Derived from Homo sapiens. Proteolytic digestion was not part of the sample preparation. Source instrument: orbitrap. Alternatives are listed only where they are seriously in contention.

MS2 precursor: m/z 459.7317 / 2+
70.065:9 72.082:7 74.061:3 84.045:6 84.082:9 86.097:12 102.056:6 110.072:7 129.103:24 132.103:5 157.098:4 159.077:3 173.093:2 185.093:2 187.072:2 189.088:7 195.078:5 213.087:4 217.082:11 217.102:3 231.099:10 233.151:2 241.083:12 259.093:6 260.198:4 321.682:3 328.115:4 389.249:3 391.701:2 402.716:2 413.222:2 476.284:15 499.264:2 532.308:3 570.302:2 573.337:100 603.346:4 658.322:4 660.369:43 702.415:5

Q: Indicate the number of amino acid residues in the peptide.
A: Peptide length = 8 residues.

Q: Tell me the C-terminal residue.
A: L/I = leucine or isoleucine.

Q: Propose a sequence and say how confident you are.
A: EESPSRTI - 99%

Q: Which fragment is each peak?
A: 70.07 -> imm. P; 74.06 -> imm. T; 84.05 -> imm. E-18; 86.10 -> imm. L/I; 102.06 -> a1; 132.10 -> y1; 157.10 -> int(SP-28); 185.09 -> int(SP); 189.09 -> int(ES-28); 217.08 -> int(ES); 231.10 -> a2; 233.15 -> y2; 241.08 -> b2-18; 259.09 -> b2; 321.68 -> y6-18^2; 328.12 -> b3-18; 389.25 -> y3; 476.28 -> y4; 573.34 -> y5; 660.37 -> y6

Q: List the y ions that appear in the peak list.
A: y1, y2, y3, y4, y5 and y6.

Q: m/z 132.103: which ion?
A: Peak at m/z 132.103, assigned y1: the last residue (I), charge 1+.

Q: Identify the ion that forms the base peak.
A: The peak at m/z 573.337 is y5: the last 5 residues (PSRTI), charge 1+.